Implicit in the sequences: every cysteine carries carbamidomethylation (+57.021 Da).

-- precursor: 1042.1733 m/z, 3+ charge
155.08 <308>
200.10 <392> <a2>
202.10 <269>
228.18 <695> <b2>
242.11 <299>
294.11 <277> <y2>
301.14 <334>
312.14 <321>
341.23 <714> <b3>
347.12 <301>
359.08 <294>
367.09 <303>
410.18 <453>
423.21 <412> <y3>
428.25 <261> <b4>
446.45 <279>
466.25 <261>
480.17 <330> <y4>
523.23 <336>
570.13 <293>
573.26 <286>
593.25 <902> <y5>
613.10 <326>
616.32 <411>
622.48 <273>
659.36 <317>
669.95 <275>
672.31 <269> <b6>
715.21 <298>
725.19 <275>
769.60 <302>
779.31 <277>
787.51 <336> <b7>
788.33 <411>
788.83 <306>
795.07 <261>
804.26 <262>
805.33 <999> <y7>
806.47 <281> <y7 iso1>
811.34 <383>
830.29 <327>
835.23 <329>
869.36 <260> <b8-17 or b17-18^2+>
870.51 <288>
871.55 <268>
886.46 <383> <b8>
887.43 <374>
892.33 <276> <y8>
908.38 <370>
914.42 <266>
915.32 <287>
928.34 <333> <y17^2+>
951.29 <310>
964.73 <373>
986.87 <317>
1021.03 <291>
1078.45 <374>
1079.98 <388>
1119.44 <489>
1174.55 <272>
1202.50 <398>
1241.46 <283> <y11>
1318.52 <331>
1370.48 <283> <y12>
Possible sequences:
1. NILSLMDVPSTVLADNAESFDSPN[Deamidated]LGEFK | fairly confident
PTMs: deamidation on N24
Mass error: +0.7 ppm
Explained intensity: 34%
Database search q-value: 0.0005
Protein: Nitrogenase molybdenum-iron protein beta chain (nifK, O84930)
Taxon: Trichodesmium erythraeum
Order not shown by the fragments: N1-I2, L5-M6, P9-V12, L13-A17, S19-D21, P23-N24, F28-K29

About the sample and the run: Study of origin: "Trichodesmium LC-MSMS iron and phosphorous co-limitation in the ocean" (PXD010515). Sample origin: Trichodesmium erythraeum IMS101. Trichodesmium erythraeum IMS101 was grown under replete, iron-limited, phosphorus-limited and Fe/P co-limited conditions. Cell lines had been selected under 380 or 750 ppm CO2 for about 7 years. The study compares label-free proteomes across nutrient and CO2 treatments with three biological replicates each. Digestion was done with trypsin. Tandem mass spectra were obtained on Orbitrap Fusion. Low-resolution MS/MS; allow 0.5 m/z on fragment masses.